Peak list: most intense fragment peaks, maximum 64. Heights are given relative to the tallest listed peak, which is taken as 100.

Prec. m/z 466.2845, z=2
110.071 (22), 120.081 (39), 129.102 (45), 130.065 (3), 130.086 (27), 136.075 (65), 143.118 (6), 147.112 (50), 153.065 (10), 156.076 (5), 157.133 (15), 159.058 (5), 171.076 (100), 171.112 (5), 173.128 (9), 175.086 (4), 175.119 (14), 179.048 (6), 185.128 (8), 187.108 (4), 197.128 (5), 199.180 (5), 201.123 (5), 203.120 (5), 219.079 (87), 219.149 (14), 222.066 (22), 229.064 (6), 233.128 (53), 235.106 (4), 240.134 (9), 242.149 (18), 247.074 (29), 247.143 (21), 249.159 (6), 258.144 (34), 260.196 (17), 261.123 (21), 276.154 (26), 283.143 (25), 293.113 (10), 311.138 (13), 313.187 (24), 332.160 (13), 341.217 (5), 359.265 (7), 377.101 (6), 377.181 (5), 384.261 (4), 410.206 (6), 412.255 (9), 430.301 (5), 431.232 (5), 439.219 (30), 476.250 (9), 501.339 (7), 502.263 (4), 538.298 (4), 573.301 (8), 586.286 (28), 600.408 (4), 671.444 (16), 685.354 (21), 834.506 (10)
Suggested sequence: PYAVAAVLK
Estimated probability: 99%
Mods: none; Molecular formula: C45H74N10O11; Monoisotopic mass: 930.5539 Da; Intensity explained: 36%; Order not shown by the fragments: none
Labelled peaks:
129.102  y1-H2O
130.086  y1-NH3
136.075  imm. Y
147.112  y1
233.128  a2
242.149  int AVA
260.196  y2
261.123  b2
313.187  int AVAA
332.160  b3
341.217  int VAAV
359.265  y3
430.301  y4
431.232  b4
501.339  y5
502.263  b5
573.301  b6
600.408  y6
671.444  y7
834.506  y8

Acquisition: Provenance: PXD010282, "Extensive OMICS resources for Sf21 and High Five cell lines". The study covers Spodoptera frugiperda and Trichoplusia ni. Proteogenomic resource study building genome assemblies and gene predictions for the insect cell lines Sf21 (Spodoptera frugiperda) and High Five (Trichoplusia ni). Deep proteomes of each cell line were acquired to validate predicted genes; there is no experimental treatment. Experimental condition: strain: Sf21; material: cells; extract: tryptic peptides, high pH reversed-phase prefractionated; method: MaxQuant Andromeda peak list, HCD FTMS. The peptides result from digestion with trypsin. Fragment peaks have been charge-reduced to 1+ wherever their charge could be determined.